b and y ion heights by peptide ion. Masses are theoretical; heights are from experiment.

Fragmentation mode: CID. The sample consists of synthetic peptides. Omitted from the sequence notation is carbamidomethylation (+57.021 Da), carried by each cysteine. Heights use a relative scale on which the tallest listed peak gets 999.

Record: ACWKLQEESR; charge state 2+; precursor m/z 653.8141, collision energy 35
#1 232.075 (125) b2
#2 262.151 (271) y2
#3 330.170 (34) b5^2+
#4 381.193 (6) y6^2+
#5 391.194 (153) y3
#6 394.200 (87) b6^2+
#7 418.154 (97) b3
#8 445.241 (95) y7^2+
#9 520.236 (235) y4
#10 523.242 (35) b8^2+
#11 538.280 (695) y8^2+
#12 546.249 (83) b4
#13 618.296 (318) y9^2+
#14 648.295 (202) y5
#15 659.333 (79) b5
#16 761.379 (999) y6
#17 787.392 (129) b6
#18 889.474 (441) y7
#19 916.435 (122) b7
#20 1045.477 (190) b8
#21 1075.553 (438) y8
#22 1132.509 (40) b9
#23 1235.584 (3) y9

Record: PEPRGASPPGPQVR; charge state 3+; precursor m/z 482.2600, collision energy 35
#1 175.119 (5) y1
#2 227.103 (79) b2
#3 240.632 (2) b4^2+
#4 250.153 (13) y4^2+
#5 274.187 (4) y2
#6 278.664 (1) y5^2+
#7 304.661 (17) b6^2+
#8 324.155 (4) b3
#9 327.190 (42) y6^2+
#10 348.177 (37) b7^2+
#11 375.716 (398) y7^2+
#12 396.704 (130) b8^2+
#13 402.246 (5) y3
#14 419.233 (14) y8^2+
#15 445.230 (29) b9^2+
#16 473.741 (41) b10^2+
#17 499.299 (42) y4
#18 522.267 (2) b11^2+
#19 537.278 (1) b5
#20 556.320 (65) y5
#21 561.312 (2) y11^2+
#22 586.296 (8) b12^2+
#23 608.315 (23) b6
#24 609.839 (999) y12^2+
#25 635.831 (7) b13^2+
#26 653.373 (235) y6
#27 674.360 (55) y13^2+
#28 695.347 (110) b7
#29 750.426 (22) y7
#30 792.400 (2) b8
#31 837.458 (3) y8
#32 908.495 (1) y9
#33 946.474 (7) b10
#34 965.516 (1) y10

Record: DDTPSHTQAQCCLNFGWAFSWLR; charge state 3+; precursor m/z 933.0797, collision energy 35
#1 281.161 (7) y4^2+
#2 288.203 (32) y2
#3 327.130 (8) b6^2+
#4 332.109 (15) b3
#5 390.214 (8) y6^2+
#6 429.162 (17) b4
#7 474.282 (171) y3
#8 477.202 (21) b9^2+
#9 483.253 (9) y7^2+
#10 511.764 (24) y8^2+
#11 516.194 (22) b5
#12 541.231 (41) b10^2+
#13 561.314 (319) y4
#14 585.298 (34) y9^2+
#15 621.246 (62) b11^2+
#16 642.320 (41) y10^2+
#17 653.253 (35) b6
#18 701.262 (92) b12^2+
#19 708.383 (372) y5
#20 754.300 (84) b7
#21 757.804 (224) b13^2+
#22 779.420 (604) y6
#23 814.825 (215) b14^2+
#24 858.892 (240) y13^2+
#25 882.359 (100) b8
#26 888.359 (999) b15^2+
#27 916.870 (298) b16^2+
#28 922.922 (60) y14^2+
#29 953.396 (117) b9
#30 958.440 (54) y15^2+
#31 965.499 (324) y7
#32 1009.910 (405) b17^2+
#33 1022.469 (763) y16^2+
#34 1022.521 (763) y8
#35 1045.428 (339) b18^2+
#36 1081.454 (213) b10
#37 1118.962 (431) b19^2+
#38 1141.523 (36) y18^2+
#39 1162.478 (248) b20^2+
#40 1169.589 (316) y9
#41 1233.565 (111) y20^2+
#42 1241.485 (83) b11
#43 1255.518 (182) b21^2+
#44 1283.632 (235) y10
#45 1312.060 (133) b22^2+
#46 1341.602 (15) y22^2+
#47 1396.716 (46) y11
#48 1401.516 (28) b12
#49 1514.600 (66) b13
#50 1556.747 (34) y12
#51 1628.643 (18) b14
#52 1716.777 (5) y13
#53 1832.733 (4) b16